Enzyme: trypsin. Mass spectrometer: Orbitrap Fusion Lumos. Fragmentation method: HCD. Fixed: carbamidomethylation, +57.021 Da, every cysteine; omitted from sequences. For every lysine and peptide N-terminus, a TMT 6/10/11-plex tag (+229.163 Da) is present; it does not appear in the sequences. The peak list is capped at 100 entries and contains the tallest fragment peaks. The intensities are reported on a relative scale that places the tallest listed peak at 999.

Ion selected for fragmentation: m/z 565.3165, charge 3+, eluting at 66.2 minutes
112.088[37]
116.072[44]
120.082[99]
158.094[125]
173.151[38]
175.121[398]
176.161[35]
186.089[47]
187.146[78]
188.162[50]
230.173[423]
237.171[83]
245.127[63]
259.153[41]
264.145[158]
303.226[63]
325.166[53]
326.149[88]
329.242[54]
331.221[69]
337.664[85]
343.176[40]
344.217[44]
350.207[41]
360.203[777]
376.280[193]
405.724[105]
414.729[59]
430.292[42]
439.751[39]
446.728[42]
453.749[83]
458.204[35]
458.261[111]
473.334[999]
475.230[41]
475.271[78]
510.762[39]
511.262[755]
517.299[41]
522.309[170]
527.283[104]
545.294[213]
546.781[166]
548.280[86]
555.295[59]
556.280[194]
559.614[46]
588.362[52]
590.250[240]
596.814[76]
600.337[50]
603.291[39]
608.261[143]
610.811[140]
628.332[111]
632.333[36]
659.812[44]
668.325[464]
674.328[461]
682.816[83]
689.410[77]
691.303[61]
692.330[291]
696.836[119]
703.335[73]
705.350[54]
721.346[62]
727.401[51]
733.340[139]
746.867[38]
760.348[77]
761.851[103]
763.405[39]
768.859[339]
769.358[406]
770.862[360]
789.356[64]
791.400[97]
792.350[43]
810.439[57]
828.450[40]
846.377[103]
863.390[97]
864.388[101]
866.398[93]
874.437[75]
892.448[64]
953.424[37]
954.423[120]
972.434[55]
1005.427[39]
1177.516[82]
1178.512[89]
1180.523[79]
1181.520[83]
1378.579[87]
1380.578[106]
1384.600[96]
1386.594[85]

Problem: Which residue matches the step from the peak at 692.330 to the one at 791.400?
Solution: The match is valine (V): gap 99.070, residue mass 99.068.

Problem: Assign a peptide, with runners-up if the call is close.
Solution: {"NNSM[+15.9949]VTITDPK": "almost certain"}

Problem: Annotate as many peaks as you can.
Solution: tag ion 230.173, y2++ 237.171, b1 344.217, y1 376.280, b2 458.261, y2 473.334, a3 517.299, b3-H2O 527.283, b3 545.294, y3 588.362, b4-CH4SO 628.332, y4 689.410, b4 692.330, b5-CH4SO 727.401, a5 763.405, b5 791.400, b6-CH4SO 828.450, b6-H2O 874.437, b6 892.448

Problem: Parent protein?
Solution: Small ribosomal subunit protein uS11 (rpsK, B8G1Z2), residues 28 to 38.

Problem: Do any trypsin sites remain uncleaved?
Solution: Count: 0.

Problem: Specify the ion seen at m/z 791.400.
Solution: mz=791.400; ion=b5; description=the first 5 residues (NNSMV), charge 1+